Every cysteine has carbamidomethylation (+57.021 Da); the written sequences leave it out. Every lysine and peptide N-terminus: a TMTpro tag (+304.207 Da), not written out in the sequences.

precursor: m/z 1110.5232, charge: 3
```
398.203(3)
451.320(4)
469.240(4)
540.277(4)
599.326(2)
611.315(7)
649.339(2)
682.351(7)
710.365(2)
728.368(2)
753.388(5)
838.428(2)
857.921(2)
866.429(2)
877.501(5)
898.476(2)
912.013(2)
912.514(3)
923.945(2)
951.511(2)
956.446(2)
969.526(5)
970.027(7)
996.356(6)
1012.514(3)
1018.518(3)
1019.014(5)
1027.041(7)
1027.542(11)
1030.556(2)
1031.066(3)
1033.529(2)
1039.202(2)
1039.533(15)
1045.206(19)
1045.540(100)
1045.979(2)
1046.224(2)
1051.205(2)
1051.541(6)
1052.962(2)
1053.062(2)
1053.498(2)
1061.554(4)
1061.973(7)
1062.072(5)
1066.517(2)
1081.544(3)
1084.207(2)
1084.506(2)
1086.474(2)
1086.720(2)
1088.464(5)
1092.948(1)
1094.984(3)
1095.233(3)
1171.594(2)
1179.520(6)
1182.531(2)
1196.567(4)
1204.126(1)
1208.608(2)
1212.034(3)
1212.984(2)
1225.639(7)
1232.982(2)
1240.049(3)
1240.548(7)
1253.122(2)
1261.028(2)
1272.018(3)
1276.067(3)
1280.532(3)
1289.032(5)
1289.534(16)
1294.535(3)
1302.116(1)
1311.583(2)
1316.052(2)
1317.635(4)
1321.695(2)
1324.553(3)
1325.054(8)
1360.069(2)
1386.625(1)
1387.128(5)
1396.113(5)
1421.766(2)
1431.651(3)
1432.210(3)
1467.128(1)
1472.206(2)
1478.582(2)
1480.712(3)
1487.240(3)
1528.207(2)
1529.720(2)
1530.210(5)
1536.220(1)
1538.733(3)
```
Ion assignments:
m/z 599.326: y5
m/z 728.368: y6 +E
m/z 898.476: y8 +GI
m/z 1012.514: y9 +N
m/z 1179.520: y10 +S[+79.9663]
m/z 1294.535: y11 +D
m/z 710.365: b3 +EFE
m/z 838.428: b4 +Q
m/z 951.511: b5 +I
m/z 1208.608: b7 +EQ
m/z 1321.695: b8 +L
m/z 877.501: b9^2+ +K
m/z 1018.518: b11^2+ +S[+79.9663]D
m/z 1529.720: b20^2+
m/z 1081.544: y10-H3PO4
m/z 1196.567: y11-H3PO4
m/z 1311.583: y12-H3PO4
m/z 1478.582: y13-H3PO4
m/z 1052.962: y15-NH3^2+
m/z 912.013: b10-H3PO4^2+
m/z 969.526: b11-H3PO4^2+
m/z 1027.041: b12-H3PO4^2+
m/z 1480.712: b20-H3PO4^2+
m/z 912.514: b10-H3PO4^2+ M+1
m/z 970.027: b11-H3PO4^2+ M+1
m/z 1019.014: b11^2+ M+1
m/z 1027.542: b12-H3PO4^2+ M+1
m/z 1530.210: b20^2+ M+1
Candidate sequences:
1) EFEQIEQLKS[+79.9663]DDS[+79.9663]NGIENNVPR 90%
Modifications: phosphorylation on S10 and phosphorylation on S13; Molecular formula: C123[13C]14H221N33[15N]4O54P2; Precursor error: -1.0 ppm; Matched intensity: 21%; Backbone bonds with an ion: 13 of 21; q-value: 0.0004; Order not shown by the fragments: E1-E3, E6-Q7, S10-D11, G15-I16, N18-V20, P21-R22

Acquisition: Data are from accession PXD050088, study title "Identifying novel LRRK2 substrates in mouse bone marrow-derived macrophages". The sample originates from Mus musculus. The sample: material: bone marrow-derived macrophages. Digestion was done with trypsin. Mass spectrometer: Orbitrap Eclipse. Fragmentation method: CID.